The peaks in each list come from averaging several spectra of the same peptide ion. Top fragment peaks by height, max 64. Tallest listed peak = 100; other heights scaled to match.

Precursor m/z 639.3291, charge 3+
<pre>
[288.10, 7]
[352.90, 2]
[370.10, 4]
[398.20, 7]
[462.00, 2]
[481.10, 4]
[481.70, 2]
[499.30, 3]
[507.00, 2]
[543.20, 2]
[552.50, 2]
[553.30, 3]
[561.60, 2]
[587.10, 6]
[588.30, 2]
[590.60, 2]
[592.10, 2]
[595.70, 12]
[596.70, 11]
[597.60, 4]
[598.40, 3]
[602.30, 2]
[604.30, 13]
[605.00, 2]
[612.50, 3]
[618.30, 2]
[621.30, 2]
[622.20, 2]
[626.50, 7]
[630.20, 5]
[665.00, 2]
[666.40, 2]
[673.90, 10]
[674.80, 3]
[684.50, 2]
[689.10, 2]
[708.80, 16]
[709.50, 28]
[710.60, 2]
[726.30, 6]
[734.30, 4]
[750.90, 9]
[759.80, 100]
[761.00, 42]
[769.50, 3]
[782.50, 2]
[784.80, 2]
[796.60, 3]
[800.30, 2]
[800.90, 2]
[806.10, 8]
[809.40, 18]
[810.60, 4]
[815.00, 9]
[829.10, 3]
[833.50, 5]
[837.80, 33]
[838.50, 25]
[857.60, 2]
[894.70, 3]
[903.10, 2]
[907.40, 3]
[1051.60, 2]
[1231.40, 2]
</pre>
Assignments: y2 +LR (288.10), y6 (734.30), y10++ (595.70), y11++ +R (673.90), y12++ +A (709.50), y13++ +T (759.80), y14++ +V (809.40), y15++ +G (837.80), b5 (398.20), b6 +T (499.30), b8 +AR (726.30), b11 +PVE (1051.60), b14++ +MM[Oxidation]S (708.80), b16++ +PD (815.00), y13-H2O++ (750.90), b6-H2O (481.10), b16-H2O++ (806.10)
Candidates, best first:
- AGLGVTARPVEMM[Oxidation]SPDLR | good
Modified residues: oxidation on M13 | Intensity explained: 57% | Backbone bonds with an ion: 10 of 17 | Protein's organism: Escherichia coli

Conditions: Source species: Escherichia coli. The experiment used CID for fragmentation. Fragments were measured at unit resolution, so match them within 0.5 m/z.